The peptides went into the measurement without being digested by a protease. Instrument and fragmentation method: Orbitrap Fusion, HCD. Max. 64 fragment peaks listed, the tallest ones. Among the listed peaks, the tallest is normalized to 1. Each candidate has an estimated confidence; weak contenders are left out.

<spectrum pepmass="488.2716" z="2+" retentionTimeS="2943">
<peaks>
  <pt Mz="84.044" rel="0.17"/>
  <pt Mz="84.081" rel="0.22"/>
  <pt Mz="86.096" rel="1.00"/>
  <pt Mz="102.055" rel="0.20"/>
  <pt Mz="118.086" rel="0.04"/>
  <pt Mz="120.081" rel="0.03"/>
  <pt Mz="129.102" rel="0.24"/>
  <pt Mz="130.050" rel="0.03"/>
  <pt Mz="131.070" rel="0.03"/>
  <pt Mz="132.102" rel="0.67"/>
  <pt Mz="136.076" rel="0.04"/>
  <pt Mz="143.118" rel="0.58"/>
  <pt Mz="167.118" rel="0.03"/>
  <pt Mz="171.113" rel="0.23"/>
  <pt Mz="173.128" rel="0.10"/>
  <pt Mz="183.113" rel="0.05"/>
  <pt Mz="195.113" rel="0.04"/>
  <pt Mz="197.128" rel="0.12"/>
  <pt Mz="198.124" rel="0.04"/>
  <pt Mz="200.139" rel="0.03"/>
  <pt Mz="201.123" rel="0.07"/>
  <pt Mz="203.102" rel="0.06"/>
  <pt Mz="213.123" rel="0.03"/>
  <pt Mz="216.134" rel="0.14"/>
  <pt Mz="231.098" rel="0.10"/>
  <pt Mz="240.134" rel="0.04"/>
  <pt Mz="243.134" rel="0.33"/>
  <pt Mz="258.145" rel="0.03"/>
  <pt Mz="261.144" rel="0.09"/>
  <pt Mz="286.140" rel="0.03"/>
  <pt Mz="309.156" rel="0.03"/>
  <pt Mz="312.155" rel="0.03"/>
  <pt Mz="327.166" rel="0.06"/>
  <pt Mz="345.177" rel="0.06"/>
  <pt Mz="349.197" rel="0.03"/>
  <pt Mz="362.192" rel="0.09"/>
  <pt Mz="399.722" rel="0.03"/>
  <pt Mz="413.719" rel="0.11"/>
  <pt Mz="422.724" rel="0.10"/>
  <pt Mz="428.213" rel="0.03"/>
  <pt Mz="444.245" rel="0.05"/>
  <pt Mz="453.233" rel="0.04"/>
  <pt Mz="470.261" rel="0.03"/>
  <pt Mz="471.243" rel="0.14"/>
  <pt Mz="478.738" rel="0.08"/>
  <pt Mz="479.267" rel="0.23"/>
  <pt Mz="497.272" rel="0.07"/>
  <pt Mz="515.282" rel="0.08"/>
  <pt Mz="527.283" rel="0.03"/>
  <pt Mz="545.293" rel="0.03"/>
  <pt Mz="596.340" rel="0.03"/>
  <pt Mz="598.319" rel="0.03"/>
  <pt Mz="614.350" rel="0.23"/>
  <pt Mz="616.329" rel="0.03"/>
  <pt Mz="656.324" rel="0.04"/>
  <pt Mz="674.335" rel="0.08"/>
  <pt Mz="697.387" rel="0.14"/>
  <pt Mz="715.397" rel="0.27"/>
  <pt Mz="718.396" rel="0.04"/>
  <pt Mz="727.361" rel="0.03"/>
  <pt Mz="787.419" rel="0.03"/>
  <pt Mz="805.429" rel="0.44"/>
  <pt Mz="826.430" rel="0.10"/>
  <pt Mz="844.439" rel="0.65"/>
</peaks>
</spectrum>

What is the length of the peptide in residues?
Residue count: 9.

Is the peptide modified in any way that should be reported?
No modifications to list.

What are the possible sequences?
GLSKEVTEL, 99%

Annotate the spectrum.
immonium E-H2O: 84.044
immonium K-NH3: 84.081
immonium L/I: 86.096
immonium E: 102.055
y1: 132.102
a2: 143.118
b2: 171.113
int. LS-CO: 173.128
int. LS-H2O: 183.113
int. SK-H2O: 198.124
int. LS: 201.123
int. TE-CO: 203.102
int. SK: 216.134
int. TE: 231.098
b3-H2O: 240.134
y2-H2O: 243.134
b3: 258.145
y2: 261.144
int. SKE-H2O: 327.166
int. SKE: 345.177
b7-H2O++: 349.197
y3: 362.192
b8-H2O++: 413.719
b8++: 422.724
int. SKEV: 444.245
prec-H2O++: 479.267
b5-H2O: 497.272
b5: 515.282
b6-H2O: 596.340
b6: 614.350
b7-H2O: 697.387
b7: 715.397
y6: 718.396
y7-H2O: 787.419
y7: 805.429
b8-H2O: 826.430
b8: 844.439